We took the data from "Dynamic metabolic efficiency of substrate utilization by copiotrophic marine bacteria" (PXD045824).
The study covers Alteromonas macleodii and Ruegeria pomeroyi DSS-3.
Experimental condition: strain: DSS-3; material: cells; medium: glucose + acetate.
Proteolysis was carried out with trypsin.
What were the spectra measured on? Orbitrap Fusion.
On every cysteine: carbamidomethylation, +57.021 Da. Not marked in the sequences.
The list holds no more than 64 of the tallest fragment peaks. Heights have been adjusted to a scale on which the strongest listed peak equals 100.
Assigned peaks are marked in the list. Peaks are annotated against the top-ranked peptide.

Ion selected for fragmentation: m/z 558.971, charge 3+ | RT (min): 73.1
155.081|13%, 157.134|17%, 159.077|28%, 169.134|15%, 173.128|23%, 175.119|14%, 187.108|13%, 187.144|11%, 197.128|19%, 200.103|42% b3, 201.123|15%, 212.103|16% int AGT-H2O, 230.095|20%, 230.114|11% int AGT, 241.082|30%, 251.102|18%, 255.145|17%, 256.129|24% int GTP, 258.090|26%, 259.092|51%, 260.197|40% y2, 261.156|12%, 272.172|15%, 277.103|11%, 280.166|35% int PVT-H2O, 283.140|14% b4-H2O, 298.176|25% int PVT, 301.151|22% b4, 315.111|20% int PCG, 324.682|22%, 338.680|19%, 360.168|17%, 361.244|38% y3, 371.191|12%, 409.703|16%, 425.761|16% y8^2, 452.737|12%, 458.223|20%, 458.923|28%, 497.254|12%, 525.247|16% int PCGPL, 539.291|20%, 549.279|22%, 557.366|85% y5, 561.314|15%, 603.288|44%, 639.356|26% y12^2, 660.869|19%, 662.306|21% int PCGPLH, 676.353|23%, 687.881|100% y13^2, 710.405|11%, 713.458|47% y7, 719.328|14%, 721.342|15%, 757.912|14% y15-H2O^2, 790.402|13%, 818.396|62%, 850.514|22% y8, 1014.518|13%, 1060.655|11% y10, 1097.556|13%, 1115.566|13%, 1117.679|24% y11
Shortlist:
- AAGTPCGPLHGVPVTIK (prob. 99%)
PTMs: only the fixed ones
Molecular formula: C74H123N21O21S
Calculated mass: 1673.8923 Da
Matched intensity: 45%
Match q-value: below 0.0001
Protein match: Amidase family protein (SPO2938, Q5LPB0)
Location: 66-82